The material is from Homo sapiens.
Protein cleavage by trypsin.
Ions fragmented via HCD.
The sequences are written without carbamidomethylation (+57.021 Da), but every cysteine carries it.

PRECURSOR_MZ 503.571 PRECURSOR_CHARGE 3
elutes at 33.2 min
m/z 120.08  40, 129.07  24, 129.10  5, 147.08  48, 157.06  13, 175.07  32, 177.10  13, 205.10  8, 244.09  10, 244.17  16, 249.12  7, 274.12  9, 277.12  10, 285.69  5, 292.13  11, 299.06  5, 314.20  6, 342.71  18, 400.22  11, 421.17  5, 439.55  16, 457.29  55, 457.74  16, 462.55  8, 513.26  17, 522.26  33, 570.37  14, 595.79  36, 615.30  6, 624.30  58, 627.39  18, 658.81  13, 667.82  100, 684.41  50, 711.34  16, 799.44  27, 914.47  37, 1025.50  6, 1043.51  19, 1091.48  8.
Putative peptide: SSSGFQ[+0.9840]DDGGLGRPK
Certainty: secure
Alternatives: none found
PTMs: deamidation on Q6
Monoisotopic mass: 1507.6903 Da
Matched intensity: 93%
Backbone bonds with an ion: 12 of 14
Protein: Cancer/testis antigen 55 (CT55, Q8WUE5)
Location: 242-256
Measured neutral mass: 1507.691 Da
Stretches of unproven order: G12-R13, P14-K15
Peak identities: 244.17 is y2, 457.29 is y4, 570.37 is y5, 285.69 is y5²⁺, 627.39 is y6, 314.20 is y6²⁺, 684.41 is y7, 342.71 is y7²⁺, 799.44 is y8, 400.22 is y8²⁺, 914.47 is y9, 457.74 is y9²⁺, 1043.51 is y10, 522.26 is y10²⁺, 595.79 is y11²⁺, 624.30 is y12²⁺, 667.82 is y13²⁺, 711.34 is y14²⁺, 175.07 is b2, 129.10 is y1-H2O, 1025.50 is y10-H2O, 513.26 is y10-H2O²⁺, 615.30 is y12-H2O²⁺, 658.81 is y13-H2O²⁺, 157.06 is b2-H2O, 244.09 is b3-H2O, 147.08 is a2, 177.10 is int. GF-CO, 205.10 is int. GF, 249.12 is int. FQ[+0.9840]-CO, 274.12 is int. SGF-H2O, 277.12 is int. FQ[+0.9840], 292.13 is int. SGF, 421.17 is int. SGFQ[+0.9840], 120.08 is Imm-F